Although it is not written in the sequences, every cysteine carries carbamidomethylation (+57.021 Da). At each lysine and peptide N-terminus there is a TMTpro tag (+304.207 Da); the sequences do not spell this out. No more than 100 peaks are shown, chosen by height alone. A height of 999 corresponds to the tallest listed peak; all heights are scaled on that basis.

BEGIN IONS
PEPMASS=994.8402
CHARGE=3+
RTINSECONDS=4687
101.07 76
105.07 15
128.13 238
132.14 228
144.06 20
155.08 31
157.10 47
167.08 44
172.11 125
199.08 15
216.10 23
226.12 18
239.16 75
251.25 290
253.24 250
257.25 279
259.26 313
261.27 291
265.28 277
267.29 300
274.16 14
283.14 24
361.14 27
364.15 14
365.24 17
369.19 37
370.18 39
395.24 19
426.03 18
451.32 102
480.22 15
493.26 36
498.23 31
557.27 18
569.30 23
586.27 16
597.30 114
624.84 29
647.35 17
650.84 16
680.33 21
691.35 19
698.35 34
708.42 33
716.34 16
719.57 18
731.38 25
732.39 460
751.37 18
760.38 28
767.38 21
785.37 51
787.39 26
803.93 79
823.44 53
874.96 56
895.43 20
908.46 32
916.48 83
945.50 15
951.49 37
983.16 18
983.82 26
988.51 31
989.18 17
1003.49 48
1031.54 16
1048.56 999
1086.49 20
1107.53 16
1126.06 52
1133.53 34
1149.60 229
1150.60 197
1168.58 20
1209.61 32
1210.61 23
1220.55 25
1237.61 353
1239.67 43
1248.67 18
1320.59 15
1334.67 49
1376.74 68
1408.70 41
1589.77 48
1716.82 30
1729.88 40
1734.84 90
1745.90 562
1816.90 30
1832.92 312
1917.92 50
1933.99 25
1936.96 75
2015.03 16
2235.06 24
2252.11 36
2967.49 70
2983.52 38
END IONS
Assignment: QGGGQPSSFSPGQSQVTPQDQEK, 0.99
Mods: only the fixed ones
Chemical formula: C114[13C]14H202N32[15N]4O45
Monoisotopic mass: 2981.4976 Da
Error: +0.4 ppm
Intensity explained: 55%
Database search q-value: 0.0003
Ion assignments: [(451.32, "y1"), (708.42, "y3"), (823.44, "y4"), (951.49, "y5"), (1048.56, "y6"), (1149.60, "y7"), (1248.67, "y8"), (624.84, "y8++"), (1376.74, "y9"), (1745.90, "y13"), (1832.92, "y14"), (1126.06, "y18++"), (732.39, "b5"), (916.48, "b7"), (1237.61, "b10"), (1334.67, "b11"), (1734.84, "b15"), (1031.54, "y6-NH3"), (908.46, "y14-NH3++"), (1209.61, "y20-H2O++"), (1589.77, "b14-NH3"), (1716.82, "b15-H2O"), (1816.90, "b16-NH3"), (1917.92, "b17-NH3"), (989.18, "precursor-NH3+++"), (155.08, "int(PG)"), (216.10, "int(QS)"), (597.30, "int(PGQSQV)"), (101.07, "imm. Q"), (128.13, "reporter"), (132.14, "reporter"), (1150.60, "y7 isotope")]

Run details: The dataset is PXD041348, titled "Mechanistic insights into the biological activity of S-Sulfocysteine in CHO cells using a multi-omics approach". The sample was obtained from Cricetulus griseus. The proteins had been digested by trypsin. Mass spectrometer used: timsTOF Pro.